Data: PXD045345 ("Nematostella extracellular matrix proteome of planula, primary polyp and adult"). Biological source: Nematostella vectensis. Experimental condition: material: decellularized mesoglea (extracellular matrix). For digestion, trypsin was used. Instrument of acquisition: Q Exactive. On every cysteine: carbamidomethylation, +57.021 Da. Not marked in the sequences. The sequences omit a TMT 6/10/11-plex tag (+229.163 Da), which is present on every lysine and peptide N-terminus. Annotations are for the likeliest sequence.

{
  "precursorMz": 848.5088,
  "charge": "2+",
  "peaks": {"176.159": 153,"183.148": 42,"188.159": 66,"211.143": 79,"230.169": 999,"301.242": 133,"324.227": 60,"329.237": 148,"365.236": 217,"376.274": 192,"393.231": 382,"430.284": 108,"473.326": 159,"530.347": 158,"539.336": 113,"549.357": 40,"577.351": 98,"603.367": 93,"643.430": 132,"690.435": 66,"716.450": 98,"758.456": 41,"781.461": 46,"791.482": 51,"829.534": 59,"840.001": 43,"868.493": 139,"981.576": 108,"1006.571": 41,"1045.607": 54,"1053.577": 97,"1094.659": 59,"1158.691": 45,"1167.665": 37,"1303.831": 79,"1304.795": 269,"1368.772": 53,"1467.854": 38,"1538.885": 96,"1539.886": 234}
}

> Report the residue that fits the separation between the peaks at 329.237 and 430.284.
Subtraction gives 101.047, which matches the residue mass of threonine (T) (101.048).

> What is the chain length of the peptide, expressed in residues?
Residues: 11.

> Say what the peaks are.
y1 +K	376.274
y2 +P	473.326
y3 +G	530.347
y4 +L	643.430
y5 +D	758.456
y7 +TF	1006.571
b1 +V	329.237
b2 +T	430.284
b3 +F	577.351
b4 +L	690.435
b5 +T	791.482
b7 +FD	1053.577
a1	301.242
a3	549.357
intact tag	230.169

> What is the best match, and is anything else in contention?
VTFLTFDLGPK, firm

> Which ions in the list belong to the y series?
y1, y2, y3, y4, y5 and y7.

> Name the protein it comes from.
CUB domain-containing protein (NEMVEDRAFT_v1g35437, A7S3E4), residues 44 to 54.

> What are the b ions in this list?
b1, b2, b3, b4, b5 and b7.